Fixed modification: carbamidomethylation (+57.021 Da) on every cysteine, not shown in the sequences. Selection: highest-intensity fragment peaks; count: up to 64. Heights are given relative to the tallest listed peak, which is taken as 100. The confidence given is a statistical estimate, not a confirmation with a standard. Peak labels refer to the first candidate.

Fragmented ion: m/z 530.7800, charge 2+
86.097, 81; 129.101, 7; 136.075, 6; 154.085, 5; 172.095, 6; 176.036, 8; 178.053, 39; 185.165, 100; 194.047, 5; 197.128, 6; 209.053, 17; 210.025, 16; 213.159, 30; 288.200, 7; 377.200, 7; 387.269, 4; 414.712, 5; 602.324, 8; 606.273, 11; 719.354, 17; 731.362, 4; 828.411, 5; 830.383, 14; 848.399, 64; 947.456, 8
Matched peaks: 377.200: y3 +TEK | 606.273: y5 +ND | 719.354: y6 +L | 848.399: y7 +E | 947.456: y8 +V | 213.159: b2 +LV | 129.101: y1-H2O | 830.383: y7-H2O | 185.165: a2 | 86.097: immonium L/I
Sequences that fit: {"LVELNDTEK": "99%"}
PTMs: none | Elemental formula: C45H77N11O18 | Cleavages seen: 5 of 8 | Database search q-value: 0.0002 | Source protein: Phosphate ABC transporter ATPase (RAM_46180, A0A9R0P7E6) | Species: Amycolatopsis mediterranei | Measured neutral mass: 1059.545 Da

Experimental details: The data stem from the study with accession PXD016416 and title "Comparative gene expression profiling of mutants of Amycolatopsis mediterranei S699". Material from Amycolatopsis mediterranei S699 was analysed. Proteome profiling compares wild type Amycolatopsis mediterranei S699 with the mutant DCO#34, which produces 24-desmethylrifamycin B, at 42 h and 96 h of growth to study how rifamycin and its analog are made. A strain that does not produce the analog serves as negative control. Sample conditions: material: cells. Peptides were produced with trypsin as the protease. Spectra from Q Exactive.